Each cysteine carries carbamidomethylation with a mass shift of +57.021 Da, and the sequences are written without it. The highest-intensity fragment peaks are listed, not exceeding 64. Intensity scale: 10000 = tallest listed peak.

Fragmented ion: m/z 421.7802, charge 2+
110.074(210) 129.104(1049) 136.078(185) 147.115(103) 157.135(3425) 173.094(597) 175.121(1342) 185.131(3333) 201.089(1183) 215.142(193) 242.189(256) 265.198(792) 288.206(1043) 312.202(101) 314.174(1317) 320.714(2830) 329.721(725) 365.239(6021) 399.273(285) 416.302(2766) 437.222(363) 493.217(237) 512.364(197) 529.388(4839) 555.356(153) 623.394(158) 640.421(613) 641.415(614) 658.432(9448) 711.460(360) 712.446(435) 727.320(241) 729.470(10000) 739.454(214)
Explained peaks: 175.121 y1, 288.206 y2, 416.302 y3, 529.388 y4, 265.198 y4^2, 658.432 y5, 329.721 y5^2, 729.470 y6, 365.239 y6^2, 185.131 b2, 314.174 b3, 555.356 b5, 399.273 y3-17, 512.364 y4-17, 640.421 y5-18, 320.714 y5-18^2, 711.460 y6-18, 712.446 y6-17, 157.135 a2, 173.094 int AE-28, 201.089 int AE, 242.189 int LK
Best match: IAELKLR, very strong
Theoretical neutral mass: 841.5385 Da; Error: +8.7 ppm; Bonds covered: 6 of 6; Precursor neutral mass: 841.546 Da; Order taken from the database: none

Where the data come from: The sample was taken from Homo sapiens. The proteins were cleaved with trypsin. Ion dissociation was performed by HCD.